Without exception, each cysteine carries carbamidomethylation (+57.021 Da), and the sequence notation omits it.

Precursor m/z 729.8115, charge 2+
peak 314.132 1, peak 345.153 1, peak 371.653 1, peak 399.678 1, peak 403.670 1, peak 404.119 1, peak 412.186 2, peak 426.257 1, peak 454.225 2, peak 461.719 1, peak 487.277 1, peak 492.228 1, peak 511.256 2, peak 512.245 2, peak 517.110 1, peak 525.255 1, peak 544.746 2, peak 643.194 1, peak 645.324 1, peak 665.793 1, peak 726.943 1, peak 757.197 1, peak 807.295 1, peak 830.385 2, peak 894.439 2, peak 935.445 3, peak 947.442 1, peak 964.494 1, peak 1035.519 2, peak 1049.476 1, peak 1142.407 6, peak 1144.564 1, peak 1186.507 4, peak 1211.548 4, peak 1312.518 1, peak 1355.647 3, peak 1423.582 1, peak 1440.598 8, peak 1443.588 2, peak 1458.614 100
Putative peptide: CSCSPGWIGDGIK with a sodium ion in place of a proton (+21.982 Da); the site is not settled
Certainty: 0.40
Measured neutral mass: 1457.608 Da
Ions assigned: 454.225 -> y4; 511.256 -> y5; 947.442 -> y9-NH3; 964.494 -> y9; 1142.407 -> b10; 1211.548 -> y11; 1312.518 -> b12; 1458.614 -> precursor

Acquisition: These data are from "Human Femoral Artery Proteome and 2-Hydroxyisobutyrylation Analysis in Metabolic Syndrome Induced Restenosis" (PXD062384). Source species: Homo sapiens. The proteins had been digested by trypsin. Measured on timsTOF Pro. Processing: isotope clusters collapsed and converted to charge 1; other peaks left as measured.